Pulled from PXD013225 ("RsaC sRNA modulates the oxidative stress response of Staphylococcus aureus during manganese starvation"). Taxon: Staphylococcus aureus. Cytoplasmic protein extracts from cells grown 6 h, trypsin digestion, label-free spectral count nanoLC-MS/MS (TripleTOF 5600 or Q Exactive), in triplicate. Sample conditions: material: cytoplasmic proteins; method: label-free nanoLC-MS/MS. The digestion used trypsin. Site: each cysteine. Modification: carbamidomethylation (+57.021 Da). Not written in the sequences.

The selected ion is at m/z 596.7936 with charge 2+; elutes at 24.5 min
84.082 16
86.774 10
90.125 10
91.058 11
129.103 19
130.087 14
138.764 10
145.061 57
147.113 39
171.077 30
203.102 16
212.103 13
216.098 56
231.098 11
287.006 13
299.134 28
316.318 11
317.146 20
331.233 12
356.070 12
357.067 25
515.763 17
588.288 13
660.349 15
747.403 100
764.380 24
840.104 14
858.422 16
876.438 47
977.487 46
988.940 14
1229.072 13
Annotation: 84.082 = imm K-NH3; 129.103 = y1-H2O; 130.087 = y1-NH3; 145.061 = b2; 147.113 = y1; 203.102 = internal TE-CO; 216.098 = b3; 231.098 = internal TE; 299.134 = b4-H2O; 317.146 = b4; 331.233 = y3; 515.763 = y10-H2O++; 588.288 = precursor-NH3++; 747.403 = y7; 858.422 = y8-H2O; 876.438 = y8; 977.487 = y9
Top hit: SGATESNNTAIK (99%)
Modifications: none
Mass error: -0.4 ppm
Share of listed intensity explained: 70%
Precursor neutral mass: 1191.573 Da
Specificity: one end was not made by the enzyme